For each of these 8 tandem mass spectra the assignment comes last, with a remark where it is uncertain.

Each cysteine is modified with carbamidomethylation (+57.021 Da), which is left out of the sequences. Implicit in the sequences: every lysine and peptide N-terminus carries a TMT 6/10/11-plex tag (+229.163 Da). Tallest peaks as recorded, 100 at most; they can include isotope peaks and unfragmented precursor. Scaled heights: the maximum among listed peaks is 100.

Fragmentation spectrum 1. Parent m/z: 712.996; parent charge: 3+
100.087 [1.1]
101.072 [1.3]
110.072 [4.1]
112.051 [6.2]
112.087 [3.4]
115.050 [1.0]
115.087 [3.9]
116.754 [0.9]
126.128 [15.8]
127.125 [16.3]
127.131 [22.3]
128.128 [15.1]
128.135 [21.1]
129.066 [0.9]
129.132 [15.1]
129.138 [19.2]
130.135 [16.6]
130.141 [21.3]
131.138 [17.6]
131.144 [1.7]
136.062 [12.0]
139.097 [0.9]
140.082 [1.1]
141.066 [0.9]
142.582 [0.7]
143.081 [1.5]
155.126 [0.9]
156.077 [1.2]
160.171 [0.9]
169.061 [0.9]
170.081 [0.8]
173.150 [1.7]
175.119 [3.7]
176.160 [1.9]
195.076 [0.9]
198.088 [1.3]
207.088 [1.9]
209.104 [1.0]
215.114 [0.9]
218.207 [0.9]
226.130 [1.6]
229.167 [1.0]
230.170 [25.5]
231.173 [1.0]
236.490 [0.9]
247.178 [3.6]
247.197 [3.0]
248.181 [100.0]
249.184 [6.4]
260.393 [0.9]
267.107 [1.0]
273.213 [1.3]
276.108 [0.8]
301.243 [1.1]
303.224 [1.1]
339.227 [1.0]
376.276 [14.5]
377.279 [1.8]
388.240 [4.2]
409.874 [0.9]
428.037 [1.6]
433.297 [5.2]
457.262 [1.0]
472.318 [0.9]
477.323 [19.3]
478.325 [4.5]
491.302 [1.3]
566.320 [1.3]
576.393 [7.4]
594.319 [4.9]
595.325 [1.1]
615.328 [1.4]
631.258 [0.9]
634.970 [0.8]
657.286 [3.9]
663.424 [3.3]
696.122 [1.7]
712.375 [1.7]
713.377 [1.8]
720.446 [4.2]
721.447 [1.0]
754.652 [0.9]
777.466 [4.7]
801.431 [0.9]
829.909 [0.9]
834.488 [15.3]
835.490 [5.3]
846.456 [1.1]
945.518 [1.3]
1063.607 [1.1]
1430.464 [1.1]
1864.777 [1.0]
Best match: ASS(+79.97)HS(+79.97)SQTQGGGSVTK (35%); or ASSHS(+79.97)S(+79.97)QTQGGGSVTK (30%); or ASS(+79.97)HSS(+79.97)QTQGGGSVTK (25%)
The peaks do not settle the modification site.
From protein: Prelamin-A/C (LMNA, P02545)
Location: 402-417
Observed mass: 2135.966 Da
Annotation (top candidate): 101.072 -> imm. Q, 110.072 -> imm. H, 126.128 -> tag reporter, 127.125 -> tag reporter, 127.131 -> tag reporter, 128.128 -> tag reporter, 128.135 -> tag reporter, 129.132 -> tag reporter, 129.138 -> tag reporter, 130.135 -> tag reporter, 130.141 -> tag reporter, 131.138 -> tag reporter, 131.144 -> tag reporter, 230.170 -> intact tag, 231.173 -> intact tag isotope, 273.213 -> a1, 376.276 -> y1, 377.279 -> y1 isotope, 388.240 -> b2, 457.262 -> b3-H3PO4, 477.323 -> y2, 478.325 -> y2 isotope, 576.393 -> y3, 594.319 -> b4-H3PO4, 595.325 -> b4-H3PO4 isotope, 663.424 -> y4, 720.446 -> y5, 721.447 -> y5 isotope, 777.466 -> y6, 834.488 -> y7, 835.490 -> y7 isotope, 945.518 -> y8-NH3

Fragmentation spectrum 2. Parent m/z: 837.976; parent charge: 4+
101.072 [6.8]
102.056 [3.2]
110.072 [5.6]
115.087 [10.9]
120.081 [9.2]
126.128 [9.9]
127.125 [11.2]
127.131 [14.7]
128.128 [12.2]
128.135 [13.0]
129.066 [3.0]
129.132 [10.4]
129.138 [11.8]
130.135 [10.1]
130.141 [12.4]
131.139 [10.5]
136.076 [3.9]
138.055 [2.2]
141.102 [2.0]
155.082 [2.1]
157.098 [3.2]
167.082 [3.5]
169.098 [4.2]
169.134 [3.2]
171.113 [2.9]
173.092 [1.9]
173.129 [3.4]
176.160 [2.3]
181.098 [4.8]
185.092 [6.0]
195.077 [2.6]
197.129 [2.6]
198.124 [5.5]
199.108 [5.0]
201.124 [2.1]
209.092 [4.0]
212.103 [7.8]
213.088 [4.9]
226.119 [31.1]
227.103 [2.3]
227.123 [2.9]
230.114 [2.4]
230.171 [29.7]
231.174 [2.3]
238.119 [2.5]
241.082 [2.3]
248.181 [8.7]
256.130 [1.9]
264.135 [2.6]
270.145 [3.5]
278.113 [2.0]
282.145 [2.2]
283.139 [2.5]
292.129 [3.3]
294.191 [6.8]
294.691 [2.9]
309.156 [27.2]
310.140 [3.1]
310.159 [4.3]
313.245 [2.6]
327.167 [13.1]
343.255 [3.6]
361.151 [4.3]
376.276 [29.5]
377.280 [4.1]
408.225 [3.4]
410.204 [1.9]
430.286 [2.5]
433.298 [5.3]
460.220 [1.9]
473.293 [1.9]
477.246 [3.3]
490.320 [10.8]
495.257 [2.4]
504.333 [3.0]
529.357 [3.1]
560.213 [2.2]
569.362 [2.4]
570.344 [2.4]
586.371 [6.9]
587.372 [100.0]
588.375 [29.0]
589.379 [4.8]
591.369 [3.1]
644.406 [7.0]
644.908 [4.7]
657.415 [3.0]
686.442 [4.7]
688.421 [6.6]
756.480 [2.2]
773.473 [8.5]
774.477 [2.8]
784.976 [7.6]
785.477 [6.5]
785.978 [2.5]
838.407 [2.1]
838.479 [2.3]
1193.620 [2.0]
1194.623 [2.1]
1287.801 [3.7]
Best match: no confident match
Observed mass: 3347.875 Da

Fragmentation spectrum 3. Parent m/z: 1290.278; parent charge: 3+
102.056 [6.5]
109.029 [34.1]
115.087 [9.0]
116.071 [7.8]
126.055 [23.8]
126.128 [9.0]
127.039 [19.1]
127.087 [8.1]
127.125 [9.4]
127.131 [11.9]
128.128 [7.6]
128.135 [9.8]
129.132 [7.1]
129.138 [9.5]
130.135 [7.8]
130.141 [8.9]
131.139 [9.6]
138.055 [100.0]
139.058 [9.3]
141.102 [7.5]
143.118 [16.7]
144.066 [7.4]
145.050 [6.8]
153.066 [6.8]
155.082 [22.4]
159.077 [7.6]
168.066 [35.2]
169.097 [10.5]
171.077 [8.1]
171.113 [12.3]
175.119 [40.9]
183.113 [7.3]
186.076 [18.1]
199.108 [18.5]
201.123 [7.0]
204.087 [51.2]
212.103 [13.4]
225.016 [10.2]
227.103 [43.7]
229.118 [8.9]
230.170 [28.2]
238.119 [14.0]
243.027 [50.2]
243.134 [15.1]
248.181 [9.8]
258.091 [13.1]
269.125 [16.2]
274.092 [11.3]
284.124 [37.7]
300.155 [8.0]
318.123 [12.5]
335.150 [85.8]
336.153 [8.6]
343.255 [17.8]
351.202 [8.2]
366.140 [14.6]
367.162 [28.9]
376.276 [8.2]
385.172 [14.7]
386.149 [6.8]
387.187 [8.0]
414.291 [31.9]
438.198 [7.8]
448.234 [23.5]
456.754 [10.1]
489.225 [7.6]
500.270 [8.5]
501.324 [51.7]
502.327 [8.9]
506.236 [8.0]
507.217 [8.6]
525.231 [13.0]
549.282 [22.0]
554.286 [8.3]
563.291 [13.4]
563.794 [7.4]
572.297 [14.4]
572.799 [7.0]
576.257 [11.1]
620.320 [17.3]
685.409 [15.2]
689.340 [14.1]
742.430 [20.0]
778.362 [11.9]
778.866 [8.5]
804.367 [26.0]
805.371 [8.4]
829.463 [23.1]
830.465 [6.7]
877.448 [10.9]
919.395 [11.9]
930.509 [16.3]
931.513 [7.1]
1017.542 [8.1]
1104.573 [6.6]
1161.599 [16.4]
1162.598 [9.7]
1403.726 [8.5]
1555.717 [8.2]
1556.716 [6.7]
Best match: no reliable match
Observed mass: 3867.812 Da

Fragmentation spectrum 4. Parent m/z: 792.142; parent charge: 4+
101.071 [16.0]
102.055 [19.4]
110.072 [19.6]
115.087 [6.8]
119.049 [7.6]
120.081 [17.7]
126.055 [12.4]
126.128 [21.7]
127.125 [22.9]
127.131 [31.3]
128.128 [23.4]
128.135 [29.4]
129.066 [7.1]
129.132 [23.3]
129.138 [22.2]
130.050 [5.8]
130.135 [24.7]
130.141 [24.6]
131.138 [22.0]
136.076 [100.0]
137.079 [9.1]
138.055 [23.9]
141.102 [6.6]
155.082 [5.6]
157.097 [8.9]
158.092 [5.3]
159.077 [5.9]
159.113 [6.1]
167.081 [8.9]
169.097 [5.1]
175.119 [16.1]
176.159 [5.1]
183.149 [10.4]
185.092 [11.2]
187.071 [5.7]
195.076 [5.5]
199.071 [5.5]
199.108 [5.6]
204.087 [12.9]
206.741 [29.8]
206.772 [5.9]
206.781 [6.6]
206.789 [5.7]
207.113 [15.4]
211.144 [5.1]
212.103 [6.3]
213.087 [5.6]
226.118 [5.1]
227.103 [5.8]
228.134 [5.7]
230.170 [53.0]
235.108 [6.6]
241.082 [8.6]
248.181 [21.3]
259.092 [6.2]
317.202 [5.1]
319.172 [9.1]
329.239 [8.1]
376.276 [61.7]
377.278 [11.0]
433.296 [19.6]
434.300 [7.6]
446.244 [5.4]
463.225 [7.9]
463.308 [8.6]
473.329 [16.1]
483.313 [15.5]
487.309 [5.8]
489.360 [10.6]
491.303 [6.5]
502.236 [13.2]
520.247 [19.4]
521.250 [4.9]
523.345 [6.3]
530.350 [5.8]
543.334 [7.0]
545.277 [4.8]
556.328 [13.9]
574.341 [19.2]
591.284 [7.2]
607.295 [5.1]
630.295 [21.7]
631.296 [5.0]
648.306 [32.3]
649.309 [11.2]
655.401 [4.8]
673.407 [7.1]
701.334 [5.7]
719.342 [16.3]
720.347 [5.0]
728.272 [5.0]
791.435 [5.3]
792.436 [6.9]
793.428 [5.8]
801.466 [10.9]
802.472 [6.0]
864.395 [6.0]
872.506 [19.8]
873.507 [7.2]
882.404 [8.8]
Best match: unassigned
Observed mass: 3164.539 Da

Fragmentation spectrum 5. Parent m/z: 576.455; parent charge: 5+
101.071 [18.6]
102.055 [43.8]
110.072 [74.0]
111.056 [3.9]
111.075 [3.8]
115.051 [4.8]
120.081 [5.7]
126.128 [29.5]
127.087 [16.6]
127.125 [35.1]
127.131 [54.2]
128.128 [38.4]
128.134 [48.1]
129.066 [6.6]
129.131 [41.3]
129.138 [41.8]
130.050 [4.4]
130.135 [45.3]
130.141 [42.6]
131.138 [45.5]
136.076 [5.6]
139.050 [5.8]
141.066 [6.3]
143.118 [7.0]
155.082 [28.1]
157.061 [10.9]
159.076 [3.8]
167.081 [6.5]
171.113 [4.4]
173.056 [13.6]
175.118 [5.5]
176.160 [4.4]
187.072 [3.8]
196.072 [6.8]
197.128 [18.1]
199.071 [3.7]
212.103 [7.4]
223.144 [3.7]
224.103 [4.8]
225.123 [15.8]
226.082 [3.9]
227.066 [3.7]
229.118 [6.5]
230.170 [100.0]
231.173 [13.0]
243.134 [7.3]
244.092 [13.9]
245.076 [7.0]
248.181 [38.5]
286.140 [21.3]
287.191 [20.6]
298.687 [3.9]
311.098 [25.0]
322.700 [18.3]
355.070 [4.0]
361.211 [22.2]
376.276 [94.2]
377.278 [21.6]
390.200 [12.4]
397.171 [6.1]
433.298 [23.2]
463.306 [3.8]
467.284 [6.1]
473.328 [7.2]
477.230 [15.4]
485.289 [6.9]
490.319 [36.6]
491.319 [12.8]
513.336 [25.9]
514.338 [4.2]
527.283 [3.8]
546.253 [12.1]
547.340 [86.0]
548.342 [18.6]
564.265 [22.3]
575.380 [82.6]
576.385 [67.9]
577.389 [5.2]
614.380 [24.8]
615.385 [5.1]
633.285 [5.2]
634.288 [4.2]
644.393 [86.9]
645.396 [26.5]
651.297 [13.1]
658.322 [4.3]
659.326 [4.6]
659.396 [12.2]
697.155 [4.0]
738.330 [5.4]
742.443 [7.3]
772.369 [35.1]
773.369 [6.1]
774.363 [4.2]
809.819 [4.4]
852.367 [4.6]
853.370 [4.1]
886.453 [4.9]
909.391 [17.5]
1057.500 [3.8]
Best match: CSSSSGGGS(+79.97)SGDEDGLELDGAPGGGK (50%); or CSSSSGGGSS(+79.97)GDEDGLELDGAPGGGK (45%)
The peaks do not settle the modification site.
From protein: Protein RCC2 (RCC2, Q9P258)
Location: 42-67
Observed mass: 2877.239 Da
Annotation (top candidate): 102.055 -> imm. E, 126.128 -> tag reporter, 127.125 -> tag reporter, 127.131 -> tag reporter, 128.128 -> tag reporter, 128.134 -> tag reporter, 129.131 -> tag reporter, 129.138 -> tag reporter, 130.135 -> tag reporter, 130.141 -> tag reporter, 131.138 -> tag reporter, 212.103 -> int PGG, 230.170 -> intact tag, 231.173 -> intact tag isotope, 244.092 -> int DGA, 286.140 -> int DGL, 322.700 -> y5++, 376.276 -> y1, 377.278 -> y1 isotope, 390.200 -> b1, 433.298 -> y2, 477.230 -> b2, 490.319 -> y3, 491.319 -> y3 isotope, 546.253 -> b3-H2O, 547.340 -> y4, 548.342 -> y4 isotope, 564.265 -> b3, 633.285 -> b4-H2O, 634.288 -> b4-H2O isotope, 644.393 -> y5, 645.396 -> y5 isotope, 651.297 -> b4, 738.330 -> b5, 852.367 -> b7, 853.370 -> b7 isotope, 909.391 -> b8

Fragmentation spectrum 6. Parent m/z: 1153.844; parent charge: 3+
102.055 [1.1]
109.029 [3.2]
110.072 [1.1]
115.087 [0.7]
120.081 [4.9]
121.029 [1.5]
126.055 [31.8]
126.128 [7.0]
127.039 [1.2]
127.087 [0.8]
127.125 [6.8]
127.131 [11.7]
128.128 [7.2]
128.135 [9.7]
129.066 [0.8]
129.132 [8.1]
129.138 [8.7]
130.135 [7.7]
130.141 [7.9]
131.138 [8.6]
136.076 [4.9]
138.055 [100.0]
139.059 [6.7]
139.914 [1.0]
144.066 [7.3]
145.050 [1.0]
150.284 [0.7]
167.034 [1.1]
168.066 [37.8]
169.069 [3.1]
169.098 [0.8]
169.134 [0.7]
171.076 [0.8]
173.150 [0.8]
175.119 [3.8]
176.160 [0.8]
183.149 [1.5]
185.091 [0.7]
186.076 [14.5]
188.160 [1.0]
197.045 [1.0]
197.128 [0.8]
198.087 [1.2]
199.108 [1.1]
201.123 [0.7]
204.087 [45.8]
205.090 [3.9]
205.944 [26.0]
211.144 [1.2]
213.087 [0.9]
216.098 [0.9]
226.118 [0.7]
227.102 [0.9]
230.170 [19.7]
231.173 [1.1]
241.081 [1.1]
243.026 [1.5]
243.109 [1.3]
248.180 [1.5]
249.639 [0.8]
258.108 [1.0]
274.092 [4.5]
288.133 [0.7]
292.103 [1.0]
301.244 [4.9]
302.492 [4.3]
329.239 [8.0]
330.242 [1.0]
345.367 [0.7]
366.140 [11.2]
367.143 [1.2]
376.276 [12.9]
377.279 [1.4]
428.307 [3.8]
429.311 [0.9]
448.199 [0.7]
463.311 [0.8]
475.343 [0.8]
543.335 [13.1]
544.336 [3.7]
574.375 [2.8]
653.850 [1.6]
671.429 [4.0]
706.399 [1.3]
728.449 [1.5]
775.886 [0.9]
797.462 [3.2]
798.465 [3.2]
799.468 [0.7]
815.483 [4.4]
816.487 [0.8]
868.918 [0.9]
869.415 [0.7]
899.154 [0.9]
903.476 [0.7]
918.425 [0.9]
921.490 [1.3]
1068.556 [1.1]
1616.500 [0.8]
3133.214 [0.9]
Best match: none found
Observed mass: 3458.510 Da

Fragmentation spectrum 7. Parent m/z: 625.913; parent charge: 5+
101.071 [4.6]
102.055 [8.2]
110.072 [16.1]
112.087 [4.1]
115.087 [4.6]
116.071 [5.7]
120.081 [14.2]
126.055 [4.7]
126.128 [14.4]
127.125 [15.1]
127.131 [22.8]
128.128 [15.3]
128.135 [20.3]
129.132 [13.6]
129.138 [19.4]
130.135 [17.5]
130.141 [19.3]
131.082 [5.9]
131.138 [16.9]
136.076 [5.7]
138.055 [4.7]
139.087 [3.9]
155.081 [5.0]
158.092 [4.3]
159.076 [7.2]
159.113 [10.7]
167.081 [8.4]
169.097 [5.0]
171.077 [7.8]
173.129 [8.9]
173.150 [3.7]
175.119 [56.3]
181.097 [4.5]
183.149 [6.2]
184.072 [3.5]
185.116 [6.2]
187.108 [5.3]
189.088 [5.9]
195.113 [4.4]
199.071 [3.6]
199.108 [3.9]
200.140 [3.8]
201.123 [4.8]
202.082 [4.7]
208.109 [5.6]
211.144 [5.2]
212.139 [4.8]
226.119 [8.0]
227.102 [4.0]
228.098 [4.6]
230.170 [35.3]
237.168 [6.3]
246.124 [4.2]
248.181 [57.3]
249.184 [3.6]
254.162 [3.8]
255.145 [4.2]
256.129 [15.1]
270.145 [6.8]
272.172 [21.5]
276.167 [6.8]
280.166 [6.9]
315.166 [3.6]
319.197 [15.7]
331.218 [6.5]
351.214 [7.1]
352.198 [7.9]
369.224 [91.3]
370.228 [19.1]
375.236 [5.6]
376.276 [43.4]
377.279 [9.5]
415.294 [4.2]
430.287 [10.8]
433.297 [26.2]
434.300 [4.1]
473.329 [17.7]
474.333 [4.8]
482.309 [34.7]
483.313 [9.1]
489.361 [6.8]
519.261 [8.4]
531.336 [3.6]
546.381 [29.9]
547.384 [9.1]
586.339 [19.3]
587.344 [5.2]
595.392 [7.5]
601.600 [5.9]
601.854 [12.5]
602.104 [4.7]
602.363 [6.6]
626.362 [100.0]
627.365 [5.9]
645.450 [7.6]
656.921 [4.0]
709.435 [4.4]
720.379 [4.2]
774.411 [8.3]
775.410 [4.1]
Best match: unassigned
Observed mass: 3124.529 Da

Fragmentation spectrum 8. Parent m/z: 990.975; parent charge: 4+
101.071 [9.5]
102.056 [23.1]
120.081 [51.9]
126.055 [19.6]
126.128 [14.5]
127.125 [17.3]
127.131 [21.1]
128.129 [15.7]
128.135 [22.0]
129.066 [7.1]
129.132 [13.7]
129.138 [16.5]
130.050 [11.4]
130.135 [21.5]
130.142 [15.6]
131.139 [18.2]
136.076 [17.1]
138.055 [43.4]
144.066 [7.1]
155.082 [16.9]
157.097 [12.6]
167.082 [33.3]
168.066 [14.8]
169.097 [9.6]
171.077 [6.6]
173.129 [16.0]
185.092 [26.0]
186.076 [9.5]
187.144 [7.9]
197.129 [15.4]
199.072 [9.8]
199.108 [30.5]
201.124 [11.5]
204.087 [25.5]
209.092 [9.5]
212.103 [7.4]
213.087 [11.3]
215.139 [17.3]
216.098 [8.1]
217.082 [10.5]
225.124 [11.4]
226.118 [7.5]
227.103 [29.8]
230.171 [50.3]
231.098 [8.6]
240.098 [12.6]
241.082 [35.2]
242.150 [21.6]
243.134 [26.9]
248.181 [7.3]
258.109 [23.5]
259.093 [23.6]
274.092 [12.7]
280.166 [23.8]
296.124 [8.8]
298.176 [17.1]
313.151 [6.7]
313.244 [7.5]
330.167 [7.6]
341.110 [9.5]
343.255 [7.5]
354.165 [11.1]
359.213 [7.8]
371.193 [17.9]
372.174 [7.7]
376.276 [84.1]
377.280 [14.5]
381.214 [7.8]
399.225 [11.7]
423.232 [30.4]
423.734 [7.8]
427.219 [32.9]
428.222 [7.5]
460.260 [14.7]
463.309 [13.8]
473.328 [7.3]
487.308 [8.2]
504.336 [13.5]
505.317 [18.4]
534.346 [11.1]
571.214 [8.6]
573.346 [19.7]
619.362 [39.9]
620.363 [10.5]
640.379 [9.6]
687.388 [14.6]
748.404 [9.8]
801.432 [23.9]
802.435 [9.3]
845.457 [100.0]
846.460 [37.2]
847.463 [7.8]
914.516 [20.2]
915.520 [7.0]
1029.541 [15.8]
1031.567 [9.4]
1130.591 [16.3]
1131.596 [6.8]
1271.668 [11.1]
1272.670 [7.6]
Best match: no peptide assigned
Observed mass: 3959.871 Da

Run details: The biological material was derived from Homo sapiens. Instrument used: Q Exactive.